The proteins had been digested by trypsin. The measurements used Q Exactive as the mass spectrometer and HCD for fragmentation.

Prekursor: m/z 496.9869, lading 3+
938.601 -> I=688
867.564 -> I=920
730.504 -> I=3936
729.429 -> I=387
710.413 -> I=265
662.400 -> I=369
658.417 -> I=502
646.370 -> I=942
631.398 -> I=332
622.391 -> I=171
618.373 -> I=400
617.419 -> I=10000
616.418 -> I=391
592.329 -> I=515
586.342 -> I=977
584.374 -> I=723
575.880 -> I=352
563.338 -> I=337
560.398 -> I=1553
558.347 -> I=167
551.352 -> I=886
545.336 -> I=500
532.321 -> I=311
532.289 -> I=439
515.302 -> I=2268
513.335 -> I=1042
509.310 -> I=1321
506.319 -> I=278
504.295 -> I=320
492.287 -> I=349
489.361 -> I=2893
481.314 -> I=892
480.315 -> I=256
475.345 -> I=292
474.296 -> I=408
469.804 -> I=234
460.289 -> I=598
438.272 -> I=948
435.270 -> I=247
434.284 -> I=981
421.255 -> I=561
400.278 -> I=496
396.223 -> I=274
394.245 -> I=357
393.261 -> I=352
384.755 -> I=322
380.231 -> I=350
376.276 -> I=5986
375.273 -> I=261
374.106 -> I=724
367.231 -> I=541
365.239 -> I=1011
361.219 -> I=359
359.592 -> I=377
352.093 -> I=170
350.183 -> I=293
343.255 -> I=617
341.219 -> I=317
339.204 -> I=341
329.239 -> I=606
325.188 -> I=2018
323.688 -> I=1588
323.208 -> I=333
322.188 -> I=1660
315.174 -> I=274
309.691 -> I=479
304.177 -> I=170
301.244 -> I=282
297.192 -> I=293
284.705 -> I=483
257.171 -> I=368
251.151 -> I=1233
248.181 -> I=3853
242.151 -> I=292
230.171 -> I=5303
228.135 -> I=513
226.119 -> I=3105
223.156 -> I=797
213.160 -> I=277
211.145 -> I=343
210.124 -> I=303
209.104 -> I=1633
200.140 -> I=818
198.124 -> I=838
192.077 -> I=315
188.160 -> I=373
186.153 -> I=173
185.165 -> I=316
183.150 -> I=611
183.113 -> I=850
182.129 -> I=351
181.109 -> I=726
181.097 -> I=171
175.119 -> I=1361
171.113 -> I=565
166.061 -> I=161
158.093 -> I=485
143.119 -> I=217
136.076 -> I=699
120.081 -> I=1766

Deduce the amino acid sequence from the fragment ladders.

The precursor ion at m/z 496.9869 carries charge 3+, so its neutral mass is 1487.939 Da.

The y ions, taken from the C-terminus, build up from water plus a proton (19.018):
y1 376.276: +357.258 = K(+229.16)
y2 489.361: +113.085 = L/I
y3 560.398: +71.037 = A
y4 617.419: +57.021 = G
y5 730.504: +113.085 = L/I
y6 867.564: +137.060 = H
y7 938.601: +71.037 = A
Spacing between the final y ion and MH+: 550.35 = an unread stretch

b fragments, read from the N-terminus, starting with one proton (1.007):
b2 211.145: +210.138 = a gap that fits L/I + P (order open)
b3 339.204: +128.059 = Q
b4 438.272: +99.068 = V
b5 551.352: +113.080 = L/I
b6 622.391: +71.039 = A

So far the sequence reads [210.138 Da]QVLAHLGALK(tmt), with masses in place of the unread parts. Read L as L or I.

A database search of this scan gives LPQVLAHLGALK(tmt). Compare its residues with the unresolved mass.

LP weighs 210.137, for the gap of 210.138.
Peptide mass: 1487.939 Da (calculated).

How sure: 99%
Interpreted peaks: a2 at 183.150, b2 at 211.145, whole tag at 230.171, int LGA at 242.151, int LAH at 322.188, int PQV at 325.188, b3 at 339.204, int QVL at 341.219, y1 at 376.276, b7 2+ at 380.231, int VLAH at 421.255, y6 2+ at 434.284, int LAHL at 435.270, b4 at 438.272, y7 2+ at 469.804, y2 at 489.361, b10-NH3 2+ at 492.287, int PQVLA at 509.310, b5 at 551.352, y3 at 560.398, y9 2+ at 575.880, y4 at 617.419, b6 at 622.391, y10-NH3 2+ at 631.398, int PQVLAH at 646.370, y5 at 730.504, y6 at 867.564, y7 at 938.601